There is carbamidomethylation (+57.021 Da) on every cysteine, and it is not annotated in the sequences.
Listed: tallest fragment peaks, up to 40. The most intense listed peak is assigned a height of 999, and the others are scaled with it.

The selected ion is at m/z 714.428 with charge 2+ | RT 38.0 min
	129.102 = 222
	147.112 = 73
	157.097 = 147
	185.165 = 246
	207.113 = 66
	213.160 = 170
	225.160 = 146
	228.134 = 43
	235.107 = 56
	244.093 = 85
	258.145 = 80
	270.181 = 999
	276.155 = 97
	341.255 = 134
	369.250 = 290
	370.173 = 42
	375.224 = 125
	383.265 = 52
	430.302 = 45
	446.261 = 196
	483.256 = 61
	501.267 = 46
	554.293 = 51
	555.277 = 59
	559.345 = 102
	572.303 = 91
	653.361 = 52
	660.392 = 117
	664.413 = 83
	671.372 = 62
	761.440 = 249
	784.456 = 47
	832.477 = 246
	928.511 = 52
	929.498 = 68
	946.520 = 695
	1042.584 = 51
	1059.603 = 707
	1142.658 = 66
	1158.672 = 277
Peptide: GVIVINATTLAVEK [firm, 99%]
Elemental formula: C64H114N16O20
Theoretical neutral mass: 1426.8395 Da
Explained intensity: 83%
Protein: PKD domain containing protein (Fjoh_1410, A5FK25)
Position in protein: 265-278
Taxon: Flavobacterium johnsoniae
Precursor neutral mass: 1426.841 Da
Fragment ions: 147.11 -> y(1)+; 276.16 -> y(2)+; 375.22 -> y(3)+; 446.26 -> y(4)+; 559.35 -> y(5)+; 660.39 -> y(6)+; 761.44 -> y(7)+; 832.48 -> y(8)+; 946.52 -> y(9)+; 1059.60 -> y(10)+; 1158.67 -> y(11)+; 157.10 -> b(2)+; 270.18 -> b(3)+; 369.25 -> b(4)+; 258.15 -> y(2)-H2O+; 928.51 -> y(9)-H2O+; 929.50 -> y(9)-NH3+; 1042.58 -> y(10)-NH3+; 129.10 -> a(2)+; 341.26 -> a(4)+; 185.17 -> internal VI-CO; 213.16 -> internal VI; 228.13 -> internal IN

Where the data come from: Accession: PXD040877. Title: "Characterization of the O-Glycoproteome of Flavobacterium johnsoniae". organism=Flavobacterium johnsoniae UW101. The study characterises the O-glycoproteome of the gliding Bacteroidota bacterium Flavobacterium johnsoniae, identifying glycosylation sites and the major glycan structure. Cells were fractionated into membrane (cell envelope), soluble and culture fluid fractions. Each fraction was separated by SDS-PAGE into 12 bands and analysed. Sample details: strain: UW101; extract: SDS-PAGE gel bands, trypsin digest. Proteolytic enzyme: trypsin. For these measurements the instrument was Orbitrap Fusion Lumos.